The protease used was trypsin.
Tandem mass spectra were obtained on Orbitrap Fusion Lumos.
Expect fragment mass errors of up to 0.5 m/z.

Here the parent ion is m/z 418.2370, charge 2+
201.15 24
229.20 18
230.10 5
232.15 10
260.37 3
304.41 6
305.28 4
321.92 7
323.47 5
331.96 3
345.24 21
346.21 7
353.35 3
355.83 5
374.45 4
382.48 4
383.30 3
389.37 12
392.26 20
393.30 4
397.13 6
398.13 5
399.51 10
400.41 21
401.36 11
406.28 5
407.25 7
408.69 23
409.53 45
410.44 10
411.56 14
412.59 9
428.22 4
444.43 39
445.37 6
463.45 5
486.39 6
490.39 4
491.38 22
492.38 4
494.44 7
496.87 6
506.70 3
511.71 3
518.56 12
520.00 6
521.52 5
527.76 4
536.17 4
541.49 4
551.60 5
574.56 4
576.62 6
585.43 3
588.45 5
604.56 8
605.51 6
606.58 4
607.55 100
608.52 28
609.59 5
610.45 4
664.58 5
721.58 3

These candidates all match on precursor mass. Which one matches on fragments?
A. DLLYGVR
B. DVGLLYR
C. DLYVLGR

Candidate C, DLYVLGR. Matched b and y ions per candidate: 4 for A, 0 for B and 9 for C.

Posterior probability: 90%
Assigned peaks:
* 232.15 = y(2) +GR
* 345.24 = y(3) +L
* 444.43 = y(4) +V
* 607.55 = y(5) +Y
* 229.20 = b(2) +DL
* 392.26 = b(3) +Y
* 491.38 = b(4) +V
* 604.56 = b(5) +L
* 201.15 = a(2)
* 409.53 = prec-H2O++
* 393.30 = b(3) M+1
* 445.37 = y(4) M+1
* 492.38 = b(4) M+1
* 608.52 = y(5) M+1